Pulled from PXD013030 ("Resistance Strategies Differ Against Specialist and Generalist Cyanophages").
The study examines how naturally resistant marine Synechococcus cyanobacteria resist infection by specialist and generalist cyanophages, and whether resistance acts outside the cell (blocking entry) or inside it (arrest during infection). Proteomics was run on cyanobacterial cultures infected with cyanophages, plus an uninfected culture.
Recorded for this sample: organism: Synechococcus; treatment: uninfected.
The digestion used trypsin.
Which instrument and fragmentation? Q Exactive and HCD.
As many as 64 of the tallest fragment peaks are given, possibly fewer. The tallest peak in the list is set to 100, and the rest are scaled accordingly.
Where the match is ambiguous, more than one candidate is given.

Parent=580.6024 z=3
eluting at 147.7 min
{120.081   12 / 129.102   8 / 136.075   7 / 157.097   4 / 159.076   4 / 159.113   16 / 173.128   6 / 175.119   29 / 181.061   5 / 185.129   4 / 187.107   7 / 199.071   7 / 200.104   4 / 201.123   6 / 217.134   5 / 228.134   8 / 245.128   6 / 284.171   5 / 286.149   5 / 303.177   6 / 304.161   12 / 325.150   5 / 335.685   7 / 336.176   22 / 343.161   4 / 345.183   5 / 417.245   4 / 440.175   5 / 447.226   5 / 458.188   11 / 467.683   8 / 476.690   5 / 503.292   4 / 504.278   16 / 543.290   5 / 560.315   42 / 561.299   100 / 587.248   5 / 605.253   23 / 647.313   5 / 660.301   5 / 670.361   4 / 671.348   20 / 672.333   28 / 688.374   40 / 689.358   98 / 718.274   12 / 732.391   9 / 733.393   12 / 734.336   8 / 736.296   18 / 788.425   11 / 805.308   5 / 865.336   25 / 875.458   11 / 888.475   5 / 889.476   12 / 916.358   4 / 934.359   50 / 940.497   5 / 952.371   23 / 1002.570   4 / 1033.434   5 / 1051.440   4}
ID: FPSASDMESVQGSIQ(+0.98)R - good, 90%
PTMs: deamidation on Q15 | Elemental formula: C72H114N20O28S | Monoisotopic mass: 1738.7832 Da | Mass error: +1.2 ppm | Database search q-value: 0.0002 | Observed mass: 1738.785 Da | Order taken from the database: F1-P2, S3-D6
Peak identities:
ion	m/z
immonium F	120.081
int. SA	159.076
int. SV-CO	159.113
int. SI-CO	173.128
y1	175.119
int. SV	187.107
int. SI	201.123
a2	217.134
int. VQ	228.134
b2	245.128
y2-H2O	286.149
y2	304.161
y6-H2O^2	336.176
int. PSAS	343.161
y6^2	345.183
y3	417.245
int. PSASD	458.188
y4	504.278
y5-H2O	543.290
y5	561.299
b6-H2O	587.248
b6	605.253
y12-H2O^2	660.301
y6-H2O	671.348
y6-NH3	672.333
y6	689.358
b7	736.296
y7	788.425
b8	865.336
y8	875.458
b9-H2O	934.359
b9	952.371
b10-H2O	1033.434
b10	1051.440